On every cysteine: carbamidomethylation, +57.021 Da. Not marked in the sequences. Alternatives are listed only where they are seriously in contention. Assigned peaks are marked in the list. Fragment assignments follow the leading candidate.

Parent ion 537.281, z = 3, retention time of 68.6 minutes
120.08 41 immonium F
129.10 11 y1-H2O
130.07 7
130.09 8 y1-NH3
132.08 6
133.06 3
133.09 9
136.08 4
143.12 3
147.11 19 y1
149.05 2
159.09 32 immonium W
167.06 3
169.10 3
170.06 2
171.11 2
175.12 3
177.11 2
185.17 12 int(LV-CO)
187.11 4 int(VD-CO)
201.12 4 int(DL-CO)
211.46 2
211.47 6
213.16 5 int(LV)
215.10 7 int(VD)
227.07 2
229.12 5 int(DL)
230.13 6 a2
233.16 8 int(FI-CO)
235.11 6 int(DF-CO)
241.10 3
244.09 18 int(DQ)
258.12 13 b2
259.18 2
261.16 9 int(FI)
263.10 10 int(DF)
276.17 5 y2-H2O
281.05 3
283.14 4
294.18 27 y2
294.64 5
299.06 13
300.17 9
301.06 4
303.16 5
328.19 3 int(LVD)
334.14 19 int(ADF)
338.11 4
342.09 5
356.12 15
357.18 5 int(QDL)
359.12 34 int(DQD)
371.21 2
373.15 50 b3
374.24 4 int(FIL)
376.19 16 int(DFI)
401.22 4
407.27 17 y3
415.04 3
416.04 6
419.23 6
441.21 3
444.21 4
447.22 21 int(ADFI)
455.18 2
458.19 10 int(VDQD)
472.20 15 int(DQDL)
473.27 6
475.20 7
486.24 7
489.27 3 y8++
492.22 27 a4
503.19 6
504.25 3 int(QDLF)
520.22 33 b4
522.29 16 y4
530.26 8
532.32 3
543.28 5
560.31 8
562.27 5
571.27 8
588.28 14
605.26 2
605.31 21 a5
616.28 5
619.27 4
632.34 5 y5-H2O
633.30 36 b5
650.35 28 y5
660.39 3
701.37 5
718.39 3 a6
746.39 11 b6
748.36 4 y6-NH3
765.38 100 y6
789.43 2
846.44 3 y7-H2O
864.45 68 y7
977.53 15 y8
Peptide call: WADFILVDQDLFK 99%
Molecular formula: C78H112N16O21; Monoisotopic mass: 1608.8188 Da; Bond coverage: 11 of 12; Measured neutral mass: 1608.821 Da

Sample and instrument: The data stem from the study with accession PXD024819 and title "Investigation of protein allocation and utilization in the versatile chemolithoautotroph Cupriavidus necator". Origin (species): Cupriavidus necator H16. Proteins were cut into peptides with trypsin. Instrument used: Q Exactive HF. Fragmentation used: HCD.